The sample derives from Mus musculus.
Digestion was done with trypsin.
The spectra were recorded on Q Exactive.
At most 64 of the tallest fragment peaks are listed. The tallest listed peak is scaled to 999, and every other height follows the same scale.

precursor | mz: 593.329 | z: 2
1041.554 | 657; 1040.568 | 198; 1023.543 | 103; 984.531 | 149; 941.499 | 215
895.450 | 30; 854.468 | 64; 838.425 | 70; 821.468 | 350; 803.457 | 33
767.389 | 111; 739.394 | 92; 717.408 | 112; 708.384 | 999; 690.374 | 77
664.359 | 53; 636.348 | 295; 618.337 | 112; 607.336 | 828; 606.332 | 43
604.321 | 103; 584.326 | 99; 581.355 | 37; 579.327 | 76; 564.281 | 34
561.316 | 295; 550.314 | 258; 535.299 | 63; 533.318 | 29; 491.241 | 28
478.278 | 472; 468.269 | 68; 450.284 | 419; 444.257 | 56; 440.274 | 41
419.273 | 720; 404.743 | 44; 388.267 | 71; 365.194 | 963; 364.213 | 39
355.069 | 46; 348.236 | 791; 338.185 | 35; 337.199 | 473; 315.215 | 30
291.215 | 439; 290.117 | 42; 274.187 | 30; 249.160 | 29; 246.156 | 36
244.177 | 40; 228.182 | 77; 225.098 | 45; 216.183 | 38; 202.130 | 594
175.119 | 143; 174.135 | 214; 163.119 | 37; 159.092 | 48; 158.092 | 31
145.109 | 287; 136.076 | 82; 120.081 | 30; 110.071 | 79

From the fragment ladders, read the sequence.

The precursor, m/z 593.329 with charge state 2+, has neutral mass 1184.643 Da.

The y series goes from the C-terminus, and its starting value is water plus a proton (19.018):
y1 291.215: +272.197 = K(+144.10)
y2 348.236: +57.021 = G
y3 419.273: +71.037 = A
y4 550.314: +131.041 = M
y5 607.336: +57.022 = G
y6 708.384: +101.048 = T
y7 821.468: +113.084 = L/I
y8 984.531: +163.063 = Y
From the last y ion to the whole peptide (MH+): 201.12 = G with the terminal +144.10

Beginning at a proton (1.007), read the b ions from the N-terminus:
b1 202.130: +201.123 = G with the terminal +144.10
b2 365.194: +163.064 = Y
b3 478.278: +113.084 = L/I
b4 579.327: +101.049 = T
b5 636.348: +57.021 = G
b6 767.389: +131.041 = M
b7 838.425: +71.036 = A
b8 895.450: +57.025 = G
Subtracting water and the last b ion from MH+: 272.19 = K(+144.10)

The matched peptide is (itraq4)-GYLTGMAGK(itraq4), calculated mass 1184.647 Da. The masses do not tell L from I, so that choice is not read from the ladders.

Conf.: 99%
Ion assignments: y6+ = 708.384, b2+ = 365.194, y5+ = 607.336, y2+ = 348.236, y3+ = 419.273, b1+ = 202.130, a2+ = 337.199, b3+ = 478.278, y1+ = 291.215, a3+ = 450.284, y7+ = 821.468, b4-H2O+ = 561.316, b5+ = 636.348, whole tag = 145.109, y4+ = 550.314, a1+ = 174.135, y8+ = 984.531, b5-H2O+ = 618.337, b6+ = 767.389, prec-H2O++ = 584.326, a6+ = 739.394, imm. Y = 136.076, y6-H2O+ = 690.374, b4+ = 579.327, b7+ = 838.425, internal TGM = 290.117, y7-H2O+ = 803.457, b8+ = 895.450, y1-NH3+ = 274.187